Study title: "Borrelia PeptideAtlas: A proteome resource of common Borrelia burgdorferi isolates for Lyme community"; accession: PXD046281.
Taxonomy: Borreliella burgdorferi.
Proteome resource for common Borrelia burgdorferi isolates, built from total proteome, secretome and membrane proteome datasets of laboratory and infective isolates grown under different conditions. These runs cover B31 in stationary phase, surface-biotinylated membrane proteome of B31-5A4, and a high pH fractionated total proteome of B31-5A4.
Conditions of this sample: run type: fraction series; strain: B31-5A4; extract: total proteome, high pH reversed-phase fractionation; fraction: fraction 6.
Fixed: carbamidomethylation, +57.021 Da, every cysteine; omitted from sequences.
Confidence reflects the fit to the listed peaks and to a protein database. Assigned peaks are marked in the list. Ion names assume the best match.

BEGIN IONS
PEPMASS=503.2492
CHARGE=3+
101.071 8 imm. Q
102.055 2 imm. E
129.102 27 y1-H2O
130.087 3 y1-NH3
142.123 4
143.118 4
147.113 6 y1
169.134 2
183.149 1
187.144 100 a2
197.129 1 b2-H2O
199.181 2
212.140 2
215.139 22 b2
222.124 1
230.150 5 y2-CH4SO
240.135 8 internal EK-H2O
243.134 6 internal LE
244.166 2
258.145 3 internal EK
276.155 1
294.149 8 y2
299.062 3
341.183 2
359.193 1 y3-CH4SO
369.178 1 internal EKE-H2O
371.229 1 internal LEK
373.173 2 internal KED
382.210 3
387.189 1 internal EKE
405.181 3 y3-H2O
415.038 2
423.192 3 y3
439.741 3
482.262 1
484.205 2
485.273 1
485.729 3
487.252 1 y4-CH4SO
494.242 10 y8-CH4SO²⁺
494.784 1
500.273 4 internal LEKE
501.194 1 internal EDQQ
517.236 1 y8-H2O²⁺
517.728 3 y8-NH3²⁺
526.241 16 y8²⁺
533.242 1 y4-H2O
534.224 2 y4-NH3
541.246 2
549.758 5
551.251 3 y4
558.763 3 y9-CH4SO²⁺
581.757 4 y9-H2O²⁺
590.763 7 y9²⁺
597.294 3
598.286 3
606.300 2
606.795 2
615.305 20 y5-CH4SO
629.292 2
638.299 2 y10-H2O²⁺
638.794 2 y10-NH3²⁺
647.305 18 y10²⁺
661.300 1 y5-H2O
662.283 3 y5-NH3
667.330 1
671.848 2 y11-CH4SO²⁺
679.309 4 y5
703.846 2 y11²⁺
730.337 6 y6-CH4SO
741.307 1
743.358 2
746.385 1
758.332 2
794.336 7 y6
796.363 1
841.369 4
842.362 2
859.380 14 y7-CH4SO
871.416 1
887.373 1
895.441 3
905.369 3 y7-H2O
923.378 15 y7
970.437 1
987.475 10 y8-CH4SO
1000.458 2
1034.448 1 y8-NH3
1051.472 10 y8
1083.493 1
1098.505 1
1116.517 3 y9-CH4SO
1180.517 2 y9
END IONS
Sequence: TILEKEDQQEM(ox)K (almost certain)
Formula: C62H106N16O25S | Calculated monoisotopic mass: 1506.7236 Da | Error: +1.5 ppm | Measured neutral mass: 1506.726 Da | Order not fixed by the main ion series: none